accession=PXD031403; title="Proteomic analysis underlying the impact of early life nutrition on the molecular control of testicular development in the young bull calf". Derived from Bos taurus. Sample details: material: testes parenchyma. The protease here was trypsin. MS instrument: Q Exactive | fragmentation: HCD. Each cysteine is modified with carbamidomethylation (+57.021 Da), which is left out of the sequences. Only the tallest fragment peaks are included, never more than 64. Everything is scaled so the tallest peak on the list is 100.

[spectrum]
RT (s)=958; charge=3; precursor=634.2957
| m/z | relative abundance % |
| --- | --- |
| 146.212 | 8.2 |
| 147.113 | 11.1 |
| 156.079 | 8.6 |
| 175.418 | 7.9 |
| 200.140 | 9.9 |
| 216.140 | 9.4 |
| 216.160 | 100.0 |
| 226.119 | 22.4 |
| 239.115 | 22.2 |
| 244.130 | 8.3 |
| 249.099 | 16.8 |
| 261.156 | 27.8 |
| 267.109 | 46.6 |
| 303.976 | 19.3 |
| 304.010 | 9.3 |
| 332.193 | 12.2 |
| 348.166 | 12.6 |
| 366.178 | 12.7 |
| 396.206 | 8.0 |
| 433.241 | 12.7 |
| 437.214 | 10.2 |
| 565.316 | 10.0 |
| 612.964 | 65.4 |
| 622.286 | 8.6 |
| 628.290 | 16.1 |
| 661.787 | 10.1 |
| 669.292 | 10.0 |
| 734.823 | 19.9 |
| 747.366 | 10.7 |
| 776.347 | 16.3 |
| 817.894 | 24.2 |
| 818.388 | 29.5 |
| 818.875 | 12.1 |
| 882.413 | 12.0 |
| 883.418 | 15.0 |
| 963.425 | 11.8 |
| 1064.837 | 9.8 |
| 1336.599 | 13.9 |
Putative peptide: HEVAKPEM[Oxidation]SENAETANK - 0.99
Mods: oxidation on M8
Intensity explained: 57%
Backbone bonds with an ion: 11 of 16
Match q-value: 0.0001
From protein: LIM domain and actin binding 1 (LIMA1, A0A3Q1MSV9)
Position in protein: 170-186
Taxon: Bos taurus
Neutral mass: 1899.865 Da
Stretches of unproven order: P6-E7, M8-E10, N11-E13
Annotation:
y1	147.113
internal AK	200.140
a2	239.115
y2-NH3	244.130
b2-H2O	249.099
y2	261.156
b2	267.109
y3	332.193
b3-H2O	348.166
b3	366.178
b7++	396.206
y4	433.241
b4	437.214
b5	565.316
precursor-CH4SO+++	612.964
precursor-H2O+++	628.290
b12-NH3++	661.787
b13++	734.823
y7	747.366
b14-H2O++	776.347
y15++	817.894
y16++	882.413